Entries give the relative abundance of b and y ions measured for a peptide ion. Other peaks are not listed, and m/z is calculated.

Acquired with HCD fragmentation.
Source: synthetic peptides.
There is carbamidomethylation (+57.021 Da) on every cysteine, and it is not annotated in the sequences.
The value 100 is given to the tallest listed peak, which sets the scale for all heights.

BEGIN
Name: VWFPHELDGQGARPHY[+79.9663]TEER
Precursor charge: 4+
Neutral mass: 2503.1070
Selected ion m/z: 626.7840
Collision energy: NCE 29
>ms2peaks
[175.119,2] y1
[286.155,41] b2
[304.162,9] y2
[398.692,2] b6²⁺
[605.288,3] b10²⁺
[648.280,12] y10²⁺
[658.953,100] y16³⁺
[691.304,76] y17³⁺
[734.325,8] b18³⁺
[740.327,54] y18³⁺
[740.820,20] y12²⁺
[798.334,11] y13²⁺
[802.353,13] y19³⁺
[854.876,26] y14²⁺
[919.397,20] y15²⁺
[987.926,14] y16²⁺
[1011.393,4] y7
[1036.462,14] b17²⁺
END

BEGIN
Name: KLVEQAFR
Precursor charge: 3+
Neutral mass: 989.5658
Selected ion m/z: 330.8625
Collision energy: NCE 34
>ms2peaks
[161.597,2] y2²⁺
[175.119,100] y1
[197.116,1] y3²⁺
[242.186,17] b2
[322.187,93] y2
[341.255,35] b3
[393.224,63] y3
[470.297,9] b4
[521.283,6] y4
END

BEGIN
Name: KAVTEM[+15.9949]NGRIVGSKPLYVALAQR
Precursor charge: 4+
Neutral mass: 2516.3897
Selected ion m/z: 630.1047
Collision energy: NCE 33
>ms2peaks
[175.119,25] y1
[200.139,11] b2
[299.208,11] b3
[303.178,7] y2
[374.215,36] y3
[400.255,1] b4
[487.299,36] y4
[502.253,3] b9²⁺
[515.806,26] y9²⁺
[528.956,5] b15³⁺
[529.298,7] b5
[558.336,100] y5
[558.795,3] b10²⁺
[566.650,9] b16³⁺
[579.853,4] y10²⁺
[608.329,12] b11²⁺
[621.005,4] b17³⁺
[623.369,5] y11²⁺
[636.840,5] b12²⁺
[654.028,4] b18³⁺
[657.404,86] y6
[680.356,14] b13²⁺
[740.404,13] y20³⁺
[744.404,29] b14²⁺
[773.427,16] y21³⁺
[797.106,14] y22³⁺
[820.468,86] y7
[933.552,16] y8
[1030.604,33] y9
END